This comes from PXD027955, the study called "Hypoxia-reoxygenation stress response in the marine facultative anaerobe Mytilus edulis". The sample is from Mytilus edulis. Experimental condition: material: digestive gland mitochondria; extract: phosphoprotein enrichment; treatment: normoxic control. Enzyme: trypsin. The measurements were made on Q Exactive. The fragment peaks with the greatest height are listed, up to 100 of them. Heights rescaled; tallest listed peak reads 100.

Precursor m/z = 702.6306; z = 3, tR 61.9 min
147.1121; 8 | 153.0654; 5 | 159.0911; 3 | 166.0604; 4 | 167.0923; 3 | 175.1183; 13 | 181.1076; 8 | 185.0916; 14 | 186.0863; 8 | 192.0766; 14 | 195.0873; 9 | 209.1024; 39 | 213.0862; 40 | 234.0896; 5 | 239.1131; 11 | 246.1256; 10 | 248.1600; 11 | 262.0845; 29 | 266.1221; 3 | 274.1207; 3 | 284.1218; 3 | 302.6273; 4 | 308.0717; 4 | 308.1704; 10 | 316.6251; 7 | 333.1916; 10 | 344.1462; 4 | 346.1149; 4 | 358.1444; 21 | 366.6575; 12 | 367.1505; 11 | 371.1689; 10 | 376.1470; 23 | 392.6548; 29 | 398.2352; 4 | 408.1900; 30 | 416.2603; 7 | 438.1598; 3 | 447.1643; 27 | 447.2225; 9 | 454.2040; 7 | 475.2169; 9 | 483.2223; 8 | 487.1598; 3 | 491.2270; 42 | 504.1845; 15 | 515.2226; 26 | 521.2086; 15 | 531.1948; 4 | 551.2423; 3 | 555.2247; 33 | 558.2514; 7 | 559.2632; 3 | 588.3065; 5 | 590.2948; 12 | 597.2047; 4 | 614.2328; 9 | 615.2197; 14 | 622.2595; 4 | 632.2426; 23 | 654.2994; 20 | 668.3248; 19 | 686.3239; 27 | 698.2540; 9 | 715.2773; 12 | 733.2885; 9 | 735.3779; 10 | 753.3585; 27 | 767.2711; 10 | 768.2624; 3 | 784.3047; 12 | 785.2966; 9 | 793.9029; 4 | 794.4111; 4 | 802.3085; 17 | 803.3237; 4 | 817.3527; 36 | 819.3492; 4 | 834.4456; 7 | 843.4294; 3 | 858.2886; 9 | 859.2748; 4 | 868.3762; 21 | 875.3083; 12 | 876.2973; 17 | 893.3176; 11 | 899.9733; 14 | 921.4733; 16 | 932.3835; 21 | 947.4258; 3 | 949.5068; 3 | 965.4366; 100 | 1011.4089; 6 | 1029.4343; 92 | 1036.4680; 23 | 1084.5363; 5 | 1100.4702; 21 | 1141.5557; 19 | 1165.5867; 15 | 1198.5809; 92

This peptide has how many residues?
Number of residues: 18.

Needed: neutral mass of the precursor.
Taking the proton mass 1.00728 off the m/z and then multiplying by 3 gives 2104.870 Da.

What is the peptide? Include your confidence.
TC[Carbamidomethyl]NAGQTC[Carbamidomethyl]IAPDYVM[Oxidation]C[Carbamidomethyl]TK, probability 99%

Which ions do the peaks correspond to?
{"y1": 147.1121, "a2": 234.0896, "y2": 248.1600, "b2": 262.0845, "internal APD": 284.1218, "internal C[Carbamidomethyl]NA": 346.1149, "internal NAGQ": 371.1689, "internal PDY": 376.1470, "y3": 408.1900, "b4": 447.1643, "internal PDYV": 475.2169, "y8-64^2+": 483.2223, "b5-17": 487.1598, "y4-64": 491.2270, "b5": 504.1845, "y8^2+": 515.2226, "y4": 555.2247, "y5-64": 590.2948, "b6-18": 614.2328, "b6-17": 615.2197, "b6": 632.2426, "b7-18": 715.2773, "b7": 733.2885, "y6-64": 753.3585, "y6": 817.3527, "b8-18": 875.3083, "b8-17": 876.2973, "b8": 893.3176, "y7": 932.3835, "y8-64": 965.4366, "y8": 1029.4343, "y9-64": 1036.4680, "y9": 1100.4702}

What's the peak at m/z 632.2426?
The signal at m/z 632.2426 corresponds to b6, namely the first 6 residues (TCNAGQ), charge 1+.

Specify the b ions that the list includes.
b2, b4, b5, b6, b7 and b8.